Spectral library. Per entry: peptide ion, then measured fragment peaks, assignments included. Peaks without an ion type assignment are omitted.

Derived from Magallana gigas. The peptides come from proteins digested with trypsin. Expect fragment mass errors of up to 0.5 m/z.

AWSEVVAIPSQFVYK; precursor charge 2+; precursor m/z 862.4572
556.3 9 y4
573.3 13 b5
644.4 15 a6
654.4 14 b6-H2O
672.4 47 b6
673.4 9 b6 M+1
725.3 18 b7-H2O
743.4 80 b7
744.4 11 b7 M+1
771.4 9 y6
828.4 21 a8
838.4 97 b8-H2O
839.5 20 b8-H2O M+1
853.5 51 p-H2O²⁺
868.4 52 y7
869.4 31 y7 M+1
981.5 81 y8
982.4 21 y8 M+1
1052.5 100 y9
1053.5 34 y9 M+1
1151.6 50 y10
1152.6 14 y10 M+1
1250.7 8 y11
Est. probability: 99%

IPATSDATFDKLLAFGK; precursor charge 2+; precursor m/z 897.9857
351.3 9 y3
422.3 11 y4
535.4 7 y5
585.3 11 b6
648.4 7 y6
706.8 5 y13²⁺
757.6 28 y14²⁺
776.5 22 y7
777.5 10 y7 M+1
841.7 100 y16²⁺
874.7 5 y8-NH3
889.2 62 p-H2O²⁺
1019.5 17 b10
1020.5 8 b10 M+1
1038.6 14 y9
1039.6 8 y9 M+1
1139.6 14 y10
1140.6 10 y10 M+1
1210.7 17 y11
1211.7 14 y11 M+1
1325.7 7 y12
1326.7 7 y12 M+1
1373.8 11 b13
1374.7 7 b13 M+1
1412.8 9 y13
1413.8 8 y13 M+1
1444.8 12 b14
1445.8 9 b14 M+1
1513.7 5 y14
1514.8 5 y14 M+1
1584.9 7 y15
1591.8 10 b15
1592.9 6 b15 M+1
Est. probability: 99%